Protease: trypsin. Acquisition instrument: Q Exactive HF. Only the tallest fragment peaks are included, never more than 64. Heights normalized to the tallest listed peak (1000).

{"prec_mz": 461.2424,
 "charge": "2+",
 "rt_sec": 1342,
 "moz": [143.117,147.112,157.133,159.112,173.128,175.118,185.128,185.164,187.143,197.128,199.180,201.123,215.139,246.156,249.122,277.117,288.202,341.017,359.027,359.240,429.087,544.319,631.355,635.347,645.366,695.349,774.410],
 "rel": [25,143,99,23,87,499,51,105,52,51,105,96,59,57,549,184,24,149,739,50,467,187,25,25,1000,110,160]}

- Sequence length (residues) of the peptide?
  Its length is 8 residues.

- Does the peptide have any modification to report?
  The answer is no.

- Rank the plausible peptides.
  FETGQLAR
Estimated confidence: firm, 99%
Alternative assignments: none in contention

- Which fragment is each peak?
  157.133	LA-CO internal
175.118	y1
185.128	LA internal
246.156	y2
249.122	a2
277.117	b2
359.240	y3
544.319	y5
645.366	y6
774.410	y7

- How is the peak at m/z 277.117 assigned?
  m/z 277.117 is due to b2, that is, the first 2 residues (FE), charge 1+.

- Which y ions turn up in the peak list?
  y1, y2, y3, y5, y6 and y7.

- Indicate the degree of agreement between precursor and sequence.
  Calculated m/z 461.2431 implies an error of -1.4 ppm.